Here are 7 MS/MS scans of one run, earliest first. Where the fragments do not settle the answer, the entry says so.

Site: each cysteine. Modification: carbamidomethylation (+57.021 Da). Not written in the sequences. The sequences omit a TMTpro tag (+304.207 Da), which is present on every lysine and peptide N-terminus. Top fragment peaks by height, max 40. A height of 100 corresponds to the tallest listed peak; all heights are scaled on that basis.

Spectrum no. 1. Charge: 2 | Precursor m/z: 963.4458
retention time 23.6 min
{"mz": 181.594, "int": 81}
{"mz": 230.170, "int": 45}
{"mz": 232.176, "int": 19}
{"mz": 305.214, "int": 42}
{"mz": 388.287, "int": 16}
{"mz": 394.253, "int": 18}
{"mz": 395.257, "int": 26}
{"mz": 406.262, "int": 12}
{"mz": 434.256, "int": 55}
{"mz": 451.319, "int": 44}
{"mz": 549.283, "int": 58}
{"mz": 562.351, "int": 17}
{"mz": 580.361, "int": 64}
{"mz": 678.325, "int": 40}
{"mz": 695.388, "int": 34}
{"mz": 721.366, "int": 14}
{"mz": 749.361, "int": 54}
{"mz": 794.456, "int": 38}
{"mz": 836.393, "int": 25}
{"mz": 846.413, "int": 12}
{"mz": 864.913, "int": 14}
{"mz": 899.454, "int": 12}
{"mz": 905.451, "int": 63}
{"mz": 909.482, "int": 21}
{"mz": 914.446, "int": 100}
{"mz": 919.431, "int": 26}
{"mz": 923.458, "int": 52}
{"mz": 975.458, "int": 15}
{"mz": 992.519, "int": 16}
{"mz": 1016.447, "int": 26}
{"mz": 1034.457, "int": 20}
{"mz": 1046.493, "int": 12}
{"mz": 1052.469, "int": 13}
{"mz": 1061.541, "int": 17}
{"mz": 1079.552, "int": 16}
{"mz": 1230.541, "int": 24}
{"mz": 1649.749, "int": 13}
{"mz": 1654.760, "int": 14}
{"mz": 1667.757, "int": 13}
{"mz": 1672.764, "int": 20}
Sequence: EDEAST[Phospho]DVDEK (confidence 98%)
Mods: phosphorylation on T6 | Mass error: -1.5 ppm | Protein's organism: Mus musculus
Peak annotations:
intact tag 305.214
a1 406.262
b1 434.256
y1 451.319
b2 549.283
y2-H2O 562.351
y2 580.361
b3 678.325
y3 695.388
a4 721.366
b4 749.361
y4 794.456
b5 836.393
y5 909.482
b6-H3PO4 919.431
y6-H3PO4 992.519
b7-H3PO4 1034.457
y7-H3PO4 1079.552

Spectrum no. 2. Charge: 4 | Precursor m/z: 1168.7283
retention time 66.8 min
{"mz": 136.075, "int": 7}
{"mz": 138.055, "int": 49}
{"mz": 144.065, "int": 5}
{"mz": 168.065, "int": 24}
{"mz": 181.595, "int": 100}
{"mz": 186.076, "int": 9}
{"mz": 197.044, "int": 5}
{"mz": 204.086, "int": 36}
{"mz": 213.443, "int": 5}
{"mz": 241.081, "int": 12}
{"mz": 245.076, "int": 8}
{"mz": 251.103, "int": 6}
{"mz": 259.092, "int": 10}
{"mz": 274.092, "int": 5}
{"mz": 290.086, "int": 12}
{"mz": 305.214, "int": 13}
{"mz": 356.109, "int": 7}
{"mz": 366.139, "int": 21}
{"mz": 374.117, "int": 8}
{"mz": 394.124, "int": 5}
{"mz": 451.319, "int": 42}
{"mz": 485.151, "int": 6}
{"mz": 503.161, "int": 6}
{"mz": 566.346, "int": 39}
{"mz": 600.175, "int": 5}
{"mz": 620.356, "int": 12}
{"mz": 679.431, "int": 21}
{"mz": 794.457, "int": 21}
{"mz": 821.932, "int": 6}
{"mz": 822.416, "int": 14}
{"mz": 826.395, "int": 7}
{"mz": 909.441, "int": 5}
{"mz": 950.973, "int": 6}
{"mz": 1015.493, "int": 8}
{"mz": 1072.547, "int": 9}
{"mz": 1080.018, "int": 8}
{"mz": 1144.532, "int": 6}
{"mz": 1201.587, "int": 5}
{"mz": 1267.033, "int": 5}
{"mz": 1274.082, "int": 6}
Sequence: TVDSDST[Phospho]MSKEEEEEEEDEEDEEEDY[Phospho]DLDK as its M+1 isotope (confidence 50%) or TVDSDSTMS[Phospho]KEEEEEEEDEEDEEEDY[Phospho]DLDK as its M+1 isotope (confidence 20%) or TVDSDS[Phospho]TMSKEEEEEEEDEEDEEEDY[Phospho]DLDK as its M+1 isotope (confidence 10%) or TVDSDST[Phospho]MS[Phospho]KEEEEEEEDEEDEEEDYDLDK as its M+1 isotope (confidence 5%) or anything else (confidence 15%)
Same sequence; the site is what is uncertain.
Peak annotations for the leading candidate:
imm(Y) 136.075
intact tag 305.214
internal EED-H2O 356.109
internal EED 374.117
y1 451.319
internal EEED 503.161
y2 566.346
b3 620.356
y3 679.431
y4 794.457
b10-H3PO4 2+ 821.932
b5 822.416
b6 909.441
b12-H3PO4 2+ 950.973
b13-H3PO4 2+ 1015.493
b14-H3PO4 2+ 1080.018
b15-H3PO4 2+ 1144.532

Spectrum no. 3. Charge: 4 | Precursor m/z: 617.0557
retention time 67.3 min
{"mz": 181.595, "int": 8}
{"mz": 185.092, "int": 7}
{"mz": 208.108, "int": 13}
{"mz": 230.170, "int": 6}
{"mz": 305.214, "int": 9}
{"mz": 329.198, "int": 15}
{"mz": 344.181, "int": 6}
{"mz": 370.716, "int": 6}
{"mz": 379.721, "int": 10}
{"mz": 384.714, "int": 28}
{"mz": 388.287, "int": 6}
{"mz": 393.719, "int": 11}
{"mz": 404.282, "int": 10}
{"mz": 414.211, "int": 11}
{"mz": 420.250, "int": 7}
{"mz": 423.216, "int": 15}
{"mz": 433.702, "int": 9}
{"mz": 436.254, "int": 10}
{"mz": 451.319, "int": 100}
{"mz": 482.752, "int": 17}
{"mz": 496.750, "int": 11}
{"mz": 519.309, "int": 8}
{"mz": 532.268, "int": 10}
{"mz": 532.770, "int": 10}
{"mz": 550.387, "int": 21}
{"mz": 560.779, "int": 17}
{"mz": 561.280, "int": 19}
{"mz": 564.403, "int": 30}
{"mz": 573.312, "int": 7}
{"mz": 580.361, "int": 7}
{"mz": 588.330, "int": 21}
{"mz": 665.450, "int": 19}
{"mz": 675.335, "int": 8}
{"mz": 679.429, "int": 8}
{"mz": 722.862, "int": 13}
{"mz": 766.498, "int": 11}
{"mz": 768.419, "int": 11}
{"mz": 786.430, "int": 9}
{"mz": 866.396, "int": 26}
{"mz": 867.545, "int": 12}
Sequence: MHGGTGFAGIDSSS[Phospho]PEVK (confidence 60%) or MHGGTGFAGIDS[Phospho]SSPEVK (confidence 20%) or MHGGTGFAGIDSS[Phospho]SPEVK (confidence 15%)
Same sequence; the site is what is uncertain.
Protein's organism: Mus musculus
Peak annotations for the leading candidate:
intact tag 305.214
b4 2+ 344.181
b6-H2O 2+ 414.211
b6 2+ 423.216
b1 436.254
y1 451.319
b7 2+ 496.750
b8 2+ 532.268
b8 2+ isotope 532.770
y2 550.387
b9 2+ 560.779
b9 2+ isotope 561.280
b2 573.312
y3 679.429

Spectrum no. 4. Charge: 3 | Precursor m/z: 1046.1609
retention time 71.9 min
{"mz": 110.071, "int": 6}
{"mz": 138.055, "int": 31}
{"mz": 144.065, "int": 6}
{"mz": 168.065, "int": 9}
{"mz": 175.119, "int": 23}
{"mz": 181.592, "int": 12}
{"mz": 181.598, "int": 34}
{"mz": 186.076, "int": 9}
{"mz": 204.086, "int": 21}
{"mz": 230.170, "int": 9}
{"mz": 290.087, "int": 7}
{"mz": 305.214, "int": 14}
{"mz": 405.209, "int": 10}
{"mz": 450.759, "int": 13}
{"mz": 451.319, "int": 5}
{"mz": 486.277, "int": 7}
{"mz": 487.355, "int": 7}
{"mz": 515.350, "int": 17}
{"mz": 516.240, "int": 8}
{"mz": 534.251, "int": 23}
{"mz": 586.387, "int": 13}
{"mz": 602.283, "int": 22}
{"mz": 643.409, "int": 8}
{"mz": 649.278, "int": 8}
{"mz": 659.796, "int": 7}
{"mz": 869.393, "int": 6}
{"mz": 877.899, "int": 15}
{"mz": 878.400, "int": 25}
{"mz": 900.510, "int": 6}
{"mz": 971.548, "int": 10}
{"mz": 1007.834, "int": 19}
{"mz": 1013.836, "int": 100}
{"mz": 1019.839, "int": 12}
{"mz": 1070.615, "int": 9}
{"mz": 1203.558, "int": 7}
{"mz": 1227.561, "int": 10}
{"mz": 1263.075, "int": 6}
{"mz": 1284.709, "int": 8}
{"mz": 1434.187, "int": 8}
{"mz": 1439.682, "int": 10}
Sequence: PLAGQEAVVDLHADDS[Phospho]RISEDETER (confidence 55%) or PLAGQEAVVDLHADDSRIS[Phospho]EDETER (confidence 40%)
Same sequence; the site is what is uncertain.
Protein's organism: Mus musculus
Peak annotations for the leading candidate:
imm(H) 110.071
y1 175.119
intact tag 305.214
y3 405.209
a2 487.355
b2 515.350
y4-H2O 516.240
y4 534.251
b3 586.387
y10-H3PO4 2+ 602.283
b4 643.409
y5 649.278
y11-H3PO4 2+ 659.796
y15-H3PO4 2+ 877.899
y15-H3PO4 2+ isotope 878.400
b6 900.510
b7 971.548
b8 1070.615
y10-H3PO4 1203.558
b10 1284.709

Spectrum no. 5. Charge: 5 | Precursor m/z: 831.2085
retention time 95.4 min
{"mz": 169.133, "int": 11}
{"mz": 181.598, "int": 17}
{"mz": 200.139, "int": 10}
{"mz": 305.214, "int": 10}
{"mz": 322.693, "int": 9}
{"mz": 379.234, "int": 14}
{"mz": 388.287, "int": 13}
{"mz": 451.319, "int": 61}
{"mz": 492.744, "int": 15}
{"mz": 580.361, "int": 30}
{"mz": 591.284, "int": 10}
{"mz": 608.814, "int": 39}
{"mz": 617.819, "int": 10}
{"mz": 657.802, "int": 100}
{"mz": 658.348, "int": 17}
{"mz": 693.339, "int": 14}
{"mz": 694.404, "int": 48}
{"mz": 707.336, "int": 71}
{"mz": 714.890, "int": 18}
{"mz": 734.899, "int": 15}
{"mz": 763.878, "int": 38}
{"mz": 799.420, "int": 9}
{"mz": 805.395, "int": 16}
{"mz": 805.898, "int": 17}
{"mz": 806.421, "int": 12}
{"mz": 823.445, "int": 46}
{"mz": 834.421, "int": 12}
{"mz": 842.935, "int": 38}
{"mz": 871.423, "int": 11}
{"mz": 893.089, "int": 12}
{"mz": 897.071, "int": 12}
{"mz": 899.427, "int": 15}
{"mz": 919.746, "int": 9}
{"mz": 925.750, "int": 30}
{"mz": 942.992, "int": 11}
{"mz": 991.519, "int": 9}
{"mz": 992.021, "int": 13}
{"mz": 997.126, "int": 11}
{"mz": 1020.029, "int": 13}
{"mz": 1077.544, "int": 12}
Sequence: RESESCDCLQGFQIVHSLGGGTGSGMGTLLM[Oxidation]NK as its M+1 isotope (confidence 30%) or RESESCDCLQGFQIVHSLGGGTGSGM[Oxidation]GTLLMNK as its M+1 isotope (confidence 15%) or GQAPDLIGKQDSVYEEDWDMLDVDEDEK (confidence 10%) or RESESCDCLQGFQIVHSLGGGTGSGM[Oxidation]GTLLMN[Deamidated]K (confidence 5%) or anything else (confidence 40%)
Peak annotations for the leading candidate:
intact tag 305.214
y1 451.319
y11 2+ 714.890
b4 806.421

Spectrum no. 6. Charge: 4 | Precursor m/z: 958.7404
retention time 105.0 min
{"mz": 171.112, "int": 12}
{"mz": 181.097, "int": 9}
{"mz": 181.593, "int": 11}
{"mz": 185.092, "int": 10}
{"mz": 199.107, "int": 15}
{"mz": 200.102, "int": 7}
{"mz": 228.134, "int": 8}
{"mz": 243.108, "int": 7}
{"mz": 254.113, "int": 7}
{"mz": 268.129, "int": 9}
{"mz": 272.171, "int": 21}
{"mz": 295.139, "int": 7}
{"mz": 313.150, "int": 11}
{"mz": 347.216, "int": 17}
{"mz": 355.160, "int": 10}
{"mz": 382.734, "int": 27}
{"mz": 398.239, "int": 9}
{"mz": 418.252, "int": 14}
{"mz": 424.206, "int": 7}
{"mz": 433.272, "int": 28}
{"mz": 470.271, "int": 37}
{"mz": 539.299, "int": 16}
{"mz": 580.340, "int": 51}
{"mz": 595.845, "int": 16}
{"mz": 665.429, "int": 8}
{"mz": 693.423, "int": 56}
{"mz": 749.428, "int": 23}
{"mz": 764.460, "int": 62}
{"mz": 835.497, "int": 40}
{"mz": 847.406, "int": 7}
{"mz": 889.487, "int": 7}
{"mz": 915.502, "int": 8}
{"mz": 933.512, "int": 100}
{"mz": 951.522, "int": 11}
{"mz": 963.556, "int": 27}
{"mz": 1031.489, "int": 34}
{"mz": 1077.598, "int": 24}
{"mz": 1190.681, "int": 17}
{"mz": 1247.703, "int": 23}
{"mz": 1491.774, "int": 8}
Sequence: QFIAAQNLGPASGLPTPTSSPSSSSLPSPLS[Phospho]PTPR (confidence 90%)
Mods: phosphorylation on S31 | Mass error: -2.4 ppm | Protein's organism: Mus musculus
Peak annotations:
internal LG 171.112
internal PT-H2O 181.097
internal SP 185.092
internal PT 199.107
internal AQ 200.102
internal NL 228.134
internal QN 243.108
y2 272.171
internal GPAS 313.150
y7 2+ 424.206
b1 433.272
y4 470.271
b2 580.340
a3 665.429
b3 693.423
y7-H3PO4 749.428
b4 764.460
b5 835.497
y7 847.406
y9-H3PO4 933.512
b6 963.556
y9 1031.489
b7 1077.598
b8 1190.681
b9 1247.703
y15-H3PO4 1491.774

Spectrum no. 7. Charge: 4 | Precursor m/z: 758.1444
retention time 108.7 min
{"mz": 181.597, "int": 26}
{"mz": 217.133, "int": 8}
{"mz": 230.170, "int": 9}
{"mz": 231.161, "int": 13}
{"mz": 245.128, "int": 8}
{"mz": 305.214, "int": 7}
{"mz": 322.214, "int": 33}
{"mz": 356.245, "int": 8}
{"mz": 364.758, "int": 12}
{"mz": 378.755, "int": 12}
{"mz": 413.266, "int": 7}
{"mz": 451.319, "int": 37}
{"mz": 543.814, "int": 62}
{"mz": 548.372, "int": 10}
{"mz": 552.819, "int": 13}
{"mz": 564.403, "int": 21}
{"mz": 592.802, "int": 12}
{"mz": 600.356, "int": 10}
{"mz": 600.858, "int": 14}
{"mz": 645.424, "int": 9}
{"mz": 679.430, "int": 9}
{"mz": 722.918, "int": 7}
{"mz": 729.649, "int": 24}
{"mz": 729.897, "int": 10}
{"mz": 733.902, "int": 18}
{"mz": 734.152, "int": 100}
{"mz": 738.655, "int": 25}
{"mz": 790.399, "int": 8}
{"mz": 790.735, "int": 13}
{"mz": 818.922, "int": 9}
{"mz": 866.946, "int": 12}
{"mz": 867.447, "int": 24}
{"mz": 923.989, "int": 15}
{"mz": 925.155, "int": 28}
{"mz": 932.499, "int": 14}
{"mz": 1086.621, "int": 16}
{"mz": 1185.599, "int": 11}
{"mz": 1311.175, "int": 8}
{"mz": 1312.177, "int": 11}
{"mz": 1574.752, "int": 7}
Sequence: LGELPSWIMM[Oxidation]RDFTPSGIAGAFRR as its M+1 isotope (confidence 30%) or LGELPSWIM[Oxidation]MRDFTPSGIAGAFRR as its M+1 isotope (confidence 30%) or GALPCELDQM[Oxidation]HPGPDRPETRK as its M+1 isotope (confidence 10%) or anything else (confidence 30%)
Peak annotations for the leading candidate:
intact tag 305.214
b12-NH3 2+ 866.946
b12-NH3 2+ isotope 867.447

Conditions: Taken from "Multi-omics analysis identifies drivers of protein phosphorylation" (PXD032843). The origin of the sample is Mus musculus. The study asks which genetic factors drive protein phosphorylation across genetically diverse mice. Heart, kidney and liver from one male and one female mouse of each of 58 Collaborative Cross strains were profiled for proteins, phosphopeptides and transcripts. Phosphorylation QTL were mapped and mediation analysis identified kinases and other regulators. Each run is a TMT multiplex of many mice. Urea lysis, reduction/alkylation, Lys-C/trypsin digestion, TMT16plex (heart, kidney) or TMT11plex (liver) labelling with pooled reference channel, Fe-NTA phosphopeptide enrichment; nanoLC on Orbitrap Eclipse/Lumos, SPS-MS3, FAIMS. Digestion was done with trypsin. Peptide fragmentation: HCD.